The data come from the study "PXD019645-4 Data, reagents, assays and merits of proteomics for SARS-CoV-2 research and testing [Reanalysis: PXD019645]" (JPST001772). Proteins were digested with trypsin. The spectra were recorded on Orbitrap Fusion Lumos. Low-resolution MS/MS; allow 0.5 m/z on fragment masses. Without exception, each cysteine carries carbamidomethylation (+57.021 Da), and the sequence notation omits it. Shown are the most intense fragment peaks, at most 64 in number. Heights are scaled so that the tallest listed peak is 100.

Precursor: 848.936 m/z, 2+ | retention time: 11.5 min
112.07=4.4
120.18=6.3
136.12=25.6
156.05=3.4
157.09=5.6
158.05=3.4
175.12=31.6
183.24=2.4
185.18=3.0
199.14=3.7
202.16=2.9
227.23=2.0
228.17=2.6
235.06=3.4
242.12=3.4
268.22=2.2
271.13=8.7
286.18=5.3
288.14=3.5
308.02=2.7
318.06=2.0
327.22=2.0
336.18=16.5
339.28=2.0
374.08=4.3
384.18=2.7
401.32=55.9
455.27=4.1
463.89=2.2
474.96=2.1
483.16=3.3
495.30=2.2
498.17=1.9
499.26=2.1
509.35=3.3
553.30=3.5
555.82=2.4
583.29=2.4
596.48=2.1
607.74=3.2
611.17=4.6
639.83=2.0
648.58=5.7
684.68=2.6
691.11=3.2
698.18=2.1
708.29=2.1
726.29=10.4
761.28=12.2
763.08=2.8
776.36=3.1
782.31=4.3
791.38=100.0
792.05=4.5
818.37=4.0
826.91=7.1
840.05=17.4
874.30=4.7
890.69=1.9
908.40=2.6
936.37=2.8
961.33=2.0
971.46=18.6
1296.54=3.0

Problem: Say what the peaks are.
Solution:
F immonium 120.18
Y immonium 136.12
y_1-18 157.09
y_1 175.12
y_2-17 271.13
y_2 288.14
a_3 308.02
b_3-18 318.06
b_3 336.18
y_3-17 384.18
y_3 401.32
a_4 455.27
b_4 483.16
y_4-18 498.17
y_4-17 499.26
a_6 698.18
b_6-18 708.29
b_6 726.29
y_7 761.28
y_13(2+) 763.08
y_14(2+) 791.38
precursor-18(2+) 840.05
a_8 908.40
b_8 936.37
y_9 971.46
b_12 1296.54

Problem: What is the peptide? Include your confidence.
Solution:
1) DGYFSRPIGSTDLLR - almost certain

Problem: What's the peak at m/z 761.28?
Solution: Peak at m/z 761.28, assigned y_7: the last 7 residues (GSTDLLR), charge 1+.

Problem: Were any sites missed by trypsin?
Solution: Missed cleavages: none.

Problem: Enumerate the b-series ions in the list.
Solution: b3, b4, b6, b8 and b12.

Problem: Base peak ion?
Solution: The peak at m/z 791.38 is y_14(2+): the last 14 residues (GYFSRPIGSTDLLR), charge 2+.